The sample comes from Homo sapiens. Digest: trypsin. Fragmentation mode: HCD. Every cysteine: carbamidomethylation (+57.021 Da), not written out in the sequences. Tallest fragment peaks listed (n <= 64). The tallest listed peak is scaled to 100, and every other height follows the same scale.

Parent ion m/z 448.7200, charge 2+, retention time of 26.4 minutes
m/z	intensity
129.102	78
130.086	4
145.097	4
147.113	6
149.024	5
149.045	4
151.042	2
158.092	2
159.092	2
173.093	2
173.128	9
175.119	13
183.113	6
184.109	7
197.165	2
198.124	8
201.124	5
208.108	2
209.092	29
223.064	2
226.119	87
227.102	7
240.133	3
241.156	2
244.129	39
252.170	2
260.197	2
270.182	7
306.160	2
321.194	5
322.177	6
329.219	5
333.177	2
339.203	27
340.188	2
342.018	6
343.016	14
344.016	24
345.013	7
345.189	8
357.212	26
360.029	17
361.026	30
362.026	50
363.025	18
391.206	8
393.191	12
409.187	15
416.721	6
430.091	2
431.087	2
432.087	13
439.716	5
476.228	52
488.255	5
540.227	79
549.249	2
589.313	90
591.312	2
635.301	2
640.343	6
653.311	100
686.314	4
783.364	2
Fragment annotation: 158.092 -> y1-17; 175.119 -> y1; 226.119 -> b2-18; 227.102 -> b2-17; 244.129 -> b2; 329.219 -> a3; 339.203 -> b3-18; 340.188 -> b3-17; 345.189 -> y3-64; 357.212 -> b3; 391.206 -> y6^2+; 409.187 -> y3; 416.721 -> prec-64^2+; 439.716 -> prec-18^2+; 476.228 -> y4-64; 488.255 -> b4; 540.227 -> y4; 589.313 -> y5-64; 635.301 -> y5-18; 653.311 -> y5
Possible identities: {"DKLMSM(ox)R": "70%", "DKLM(ox)SMR": "30%"}